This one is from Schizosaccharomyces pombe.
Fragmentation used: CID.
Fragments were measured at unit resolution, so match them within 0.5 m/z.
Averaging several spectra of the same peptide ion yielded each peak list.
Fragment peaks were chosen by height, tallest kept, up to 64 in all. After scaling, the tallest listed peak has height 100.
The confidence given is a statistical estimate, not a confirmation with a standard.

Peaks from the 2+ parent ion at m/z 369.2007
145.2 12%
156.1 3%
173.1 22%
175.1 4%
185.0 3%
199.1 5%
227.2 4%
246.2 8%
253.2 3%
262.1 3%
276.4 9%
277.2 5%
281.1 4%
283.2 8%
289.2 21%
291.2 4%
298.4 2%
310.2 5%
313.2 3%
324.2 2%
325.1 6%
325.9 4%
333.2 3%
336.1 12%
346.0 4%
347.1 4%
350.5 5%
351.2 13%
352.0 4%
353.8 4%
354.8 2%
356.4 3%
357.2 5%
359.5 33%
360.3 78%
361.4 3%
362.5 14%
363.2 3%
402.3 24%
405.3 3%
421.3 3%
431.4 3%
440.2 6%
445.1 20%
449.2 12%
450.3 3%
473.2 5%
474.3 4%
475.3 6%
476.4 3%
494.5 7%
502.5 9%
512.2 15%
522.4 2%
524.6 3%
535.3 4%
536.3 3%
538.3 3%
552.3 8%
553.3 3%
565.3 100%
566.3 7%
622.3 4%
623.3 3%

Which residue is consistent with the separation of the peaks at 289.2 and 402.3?
The residue mass of leucine or isoleucine (L/I) is 113.1, which matches the gap of 113.1.

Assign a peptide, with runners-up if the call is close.
TAYLGGR, probability 85%

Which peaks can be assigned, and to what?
{"y1": 175.1, "y3": 289.2, "y4": 402.3, "y5": 565.3, "y5 2+": 283.2, "b2": 173.1, "b3": 336.1, "b4": 449.2, "a2": 145.2, "p-H2O 2+": 360.3, "b4 13C": 450.3, "y5 13C": 566.3}

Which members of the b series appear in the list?
b2, b3 and b4.